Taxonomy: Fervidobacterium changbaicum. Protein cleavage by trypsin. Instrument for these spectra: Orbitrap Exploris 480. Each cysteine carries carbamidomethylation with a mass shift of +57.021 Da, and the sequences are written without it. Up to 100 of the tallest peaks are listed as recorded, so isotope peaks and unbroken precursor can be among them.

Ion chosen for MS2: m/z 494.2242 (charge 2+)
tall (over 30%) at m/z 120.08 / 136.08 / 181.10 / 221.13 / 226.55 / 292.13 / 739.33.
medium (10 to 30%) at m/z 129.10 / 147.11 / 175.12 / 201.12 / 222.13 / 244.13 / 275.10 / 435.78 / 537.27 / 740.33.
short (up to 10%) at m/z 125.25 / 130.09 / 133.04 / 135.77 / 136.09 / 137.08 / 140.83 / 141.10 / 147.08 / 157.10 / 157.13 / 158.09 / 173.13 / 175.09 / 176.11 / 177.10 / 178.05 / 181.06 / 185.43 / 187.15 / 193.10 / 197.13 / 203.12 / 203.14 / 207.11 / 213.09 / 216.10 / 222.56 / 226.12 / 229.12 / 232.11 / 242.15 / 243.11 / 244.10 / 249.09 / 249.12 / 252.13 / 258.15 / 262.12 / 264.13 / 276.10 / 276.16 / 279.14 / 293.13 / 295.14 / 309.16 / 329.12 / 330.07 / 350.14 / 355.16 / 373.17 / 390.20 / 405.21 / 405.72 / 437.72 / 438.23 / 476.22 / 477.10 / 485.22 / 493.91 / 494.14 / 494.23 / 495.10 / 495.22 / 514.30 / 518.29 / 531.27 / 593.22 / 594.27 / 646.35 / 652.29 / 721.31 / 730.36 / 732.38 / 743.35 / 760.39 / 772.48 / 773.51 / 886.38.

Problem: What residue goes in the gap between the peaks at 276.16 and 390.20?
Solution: Observed difference: 114.04. Matching residue: asparagine (N). Residue mass: 114.04.

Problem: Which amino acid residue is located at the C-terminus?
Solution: It is lysine (K).

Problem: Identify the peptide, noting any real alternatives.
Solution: TFSDFNEK
Certainty: 0.99

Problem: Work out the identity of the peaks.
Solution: imm F = 120.08; y1-H2O+ = 129.10; y1-NH3+ = 130.09; y1+ = 147.11; a2+ = 221.13; a2+ isotope = 222.13; b2+ = 249.12; y2-H2O+ = 258.15; y2+ = 276.16; FSD internal = 350.14; y3-NH3+ = 373.17; y3+ = 390.20; p-H2O++ = 485.22; p++ = 494.23; y4+ = 537.27; y5+ = 652.29; y6+ = 739.33; y6+ isotope = 740.33

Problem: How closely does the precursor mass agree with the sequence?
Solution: Error in ppm: -0.7 (calculated m/z 494.2245).

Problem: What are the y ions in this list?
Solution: y1, y2, y3, y4, y5 and y6.

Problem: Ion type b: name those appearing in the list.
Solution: b2.

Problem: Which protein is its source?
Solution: Ferredoxin (CBS1_01760, A0ABX5QQ45), residues 284 to 291.